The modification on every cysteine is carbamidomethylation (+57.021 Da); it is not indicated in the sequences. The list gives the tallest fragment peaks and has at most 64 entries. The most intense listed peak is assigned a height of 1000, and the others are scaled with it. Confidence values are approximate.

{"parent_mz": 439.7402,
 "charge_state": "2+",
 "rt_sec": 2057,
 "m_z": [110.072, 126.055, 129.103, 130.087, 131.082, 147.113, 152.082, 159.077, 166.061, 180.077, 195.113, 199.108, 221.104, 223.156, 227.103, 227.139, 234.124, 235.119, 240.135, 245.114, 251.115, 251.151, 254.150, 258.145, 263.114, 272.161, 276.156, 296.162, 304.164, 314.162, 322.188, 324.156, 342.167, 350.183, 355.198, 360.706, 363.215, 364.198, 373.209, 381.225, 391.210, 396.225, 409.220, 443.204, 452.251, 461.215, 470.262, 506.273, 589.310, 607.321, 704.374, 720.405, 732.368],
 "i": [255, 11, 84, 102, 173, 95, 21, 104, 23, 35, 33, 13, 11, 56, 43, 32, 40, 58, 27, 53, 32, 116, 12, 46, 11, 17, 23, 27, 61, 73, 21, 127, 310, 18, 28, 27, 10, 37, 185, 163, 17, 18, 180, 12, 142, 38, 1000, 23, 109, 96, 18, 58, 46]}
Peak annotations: 147.113 [y1 +K] | 276.156 [y2 +E] | 373.209 [y3 +P] | 470.262 [y4 +P] | 607.321 [y5 +H] | 304.164 [y5(2+)] | 720.405 [y6 +L] | 360.706 [y6(2+)] | 396.225 [y7(2+) +A] | 159.077 [b2 +SA] | 272.161 [b3 +L] | 409.220 [b4 +H] | 506.273 [b5 +P] | 732.368 [b7 +PE] | 129.103 [y1-18] | 130.087 [y1-17] | 258.145 [y2-18] | 355.198 [y3-18] | 452.251 [y4-18] | 589.310 [y5-18] | 254.150 [b3-18] | 391.210 [b4-18] | 131.082 [a2] | 381.225 [a4] | 704.374 [a7] | 195.113 [int(PP)] | 199.108 [int(PE-28)] | 223.156 [int(LH-28)] | 227.103 [int(PE)] | 235.119 [int(HP)] | 251.151 [int(LH)] | 322.188 [int(ALH)] | 324.156 [int(PPE)] | 461.215 [int(HPPE)] | 110.072 [imm H]
Proposed sequence: SALHPPEK
Probability: 0.99
Modified residues: none
Chemical formula: C39H63N11O12
Calculated mass: 877.4658 Da
Precursor error: +0.1 ppm
Intensity explained: 82%
Cleavages seen: 7 of 7
Source protein: Signal recognition particle receptor subunit alpha (SRPRA, P08240)
Taxon: Homo sapiens
Order not shown by the fragments: none

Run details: The sample is from Homo sapiens. Fragmented by HCD.